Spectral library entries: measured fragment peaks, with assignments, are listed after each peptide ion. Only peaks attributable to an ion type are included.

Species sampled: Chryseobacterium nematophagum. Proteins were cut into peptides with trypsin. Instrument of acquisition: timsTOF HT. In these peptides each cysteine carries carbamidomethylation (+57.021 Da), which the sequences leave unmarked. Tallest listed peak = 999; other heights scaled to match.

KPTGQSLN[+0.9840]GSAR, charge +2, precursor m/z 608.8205
390.208 48 y4
505.240 32 y5
599.809 82 prec-H2O^2+
705.356 37 y7
827.425 47 b8
833.411 14 y8
890.431 33 y9
973.477 14 y10-H2O
991.481 115 y10
1088.533 166 y11
1216.632 999 prec
Estimated confidence: near certain

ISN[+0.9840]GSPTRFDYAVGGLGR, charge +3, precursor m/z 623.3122
279.668 13 y6^2+
345.230 13 y3
396.722 16 y8^2+
402.244 11 y4
459.265 135 y5
460.206 31 b5
558.339 31 y6
629.365 24 y7
792.430 39 y8
1408.737 184 y13
1495.770 112 y14
1552.786 201 y15
1667.816 724 y16
1736.843 108 y17-H2O
1754.852 999 y17
1867.932 147 prec
Estimated confidence: very likely

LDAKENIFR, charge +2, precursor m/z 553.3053
229.121 14 b2
315.169 14 int DAK
322.192 69 y2
395.218 15 y6-NH3^2+
410.235 36 b4-H2O
428.252 17 b4
435.275 14 y3
532.293 33 y4-NH3
539.285 17 b5-H2O
544.296 24 prec-H2O^2+
544.791 20 prec-NH3^2+
549.316 319 y4
557.288 42 b5
654.307 14 b6-NH3
660.346 31 y5-H2O
671.339 32 b6
678.359 999 y5
784.419 27 b7
789.422 40 y6-NH3
806.451 480 y6
860.468 54 y7-NH3
877.490 546 y7
974.517 46 y8-H2O
975.493 56 y8-NH3
992.520 528 y8
1105.606 469 prec
Estimated confidence: near certain

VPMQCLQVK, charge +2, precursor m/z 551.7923
328.172 12 b3
357.158 28 int PMQ
402.181 28 int QCL
420.139 24 int MQC
445.222 21 y7-NH3^2+
493.750 15 y8-NH3^2+
616.264 20 b5
630.274 49 int PMQCL
647.356 71 y5
729.343 31 b6
775.407 185 y6
857.404 56 b7
889.434 16 y7-NH3
906.457 230 y7
1003.506 999 y8
1102.581 323 prec
Estimated confidence: near certain

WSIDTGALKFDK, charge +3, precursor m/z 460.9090
389.725 284 y7^2+
391.200 134 y3-H2O
409.209 564 y3
519.291 255 y4-H2O
520.282 98 y4-NH3
537.301 996 y4
589.319 96 y11-NH3^2+
609.297 106 b11-NH3^2+
632.369 158 y5-H2O
650.389 368 y5
721.415 110 y6
760.439 299 y7-H2O
778.439 852 y7
879.500 332 y8
976.511 249 y9-H2O
977.521 260 y9-H2O isotope
994.525 999 y9
1107.612 546 y10
Estimated confidence: near certain

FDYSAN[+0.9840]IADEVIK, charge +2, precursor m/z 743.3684
263.101 231 b2
488.312 275 y4
495.191 155 b4-H2O
513.196 172 b4
674.373 313 y6
699.267 162 b6
787.454 378 y7
902.483 999 y8
955.508 229 y9-H2O
973.520 815 y9
1060.554 943 y10
Estimated confidence: near certain